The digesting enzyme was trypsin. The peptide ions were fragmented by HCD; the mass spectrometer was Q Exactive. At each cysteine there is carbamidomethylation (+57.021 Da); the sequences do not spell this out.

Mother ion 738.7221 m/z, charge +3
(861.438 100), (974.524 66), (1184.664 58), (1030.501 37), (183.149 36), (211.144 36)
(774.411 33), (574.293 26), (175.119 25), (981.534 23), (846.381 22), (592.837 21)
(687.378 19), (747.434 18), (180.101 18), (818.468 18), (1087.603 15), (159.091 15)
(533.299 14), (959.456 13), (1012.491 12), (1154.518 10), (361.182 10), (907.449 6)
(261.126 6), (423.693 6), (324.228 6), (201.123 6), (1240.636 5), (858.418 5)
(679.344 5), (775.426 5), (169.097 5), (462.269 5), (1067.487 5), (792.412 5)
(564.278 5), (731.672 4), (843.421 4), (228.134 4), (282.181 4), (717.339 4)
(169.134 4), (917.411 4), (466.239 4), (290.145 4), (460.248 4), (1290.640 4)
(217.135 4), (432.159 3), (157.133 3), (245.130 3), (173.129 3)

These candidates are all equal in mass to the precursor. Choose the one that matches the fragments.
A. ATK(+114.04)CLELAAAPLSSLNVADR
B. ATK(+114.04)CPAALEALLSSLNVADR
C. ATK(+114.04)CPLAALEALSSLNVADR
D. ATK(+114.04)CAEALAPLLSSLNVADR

D.

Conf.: very high, 99%
Peak annotations: 861.438 (y8) | 974.524 (y9) | 1184.664 (y11) | 1030.501 (b9) | 183.149 (PL-CO internal) | 211.144 (PL internal) | 774.411 (y7) | 574.293 (y5) | 175.119 (y1) | 846.381 (b7) | 592.837 (y11++) | 687.378 (y6) | 1087.603 (y10) | 959.456 (b8) | 1012.491 (b9-H2O) | 361.182 (y3) | 423.693 (b7++) | 324.228 (PLL internal) | 201.123 (LS internal) | 1240.636 (b11) | 169.097 (AP internal) | 564.278 (b10++) | 843.421 (y8-H2O) | 228.134 (LN internal) | 282.181 (LAP internal) | 290.145 (y2) | 460.248 (y4) | 173.129 (LS-CO internal)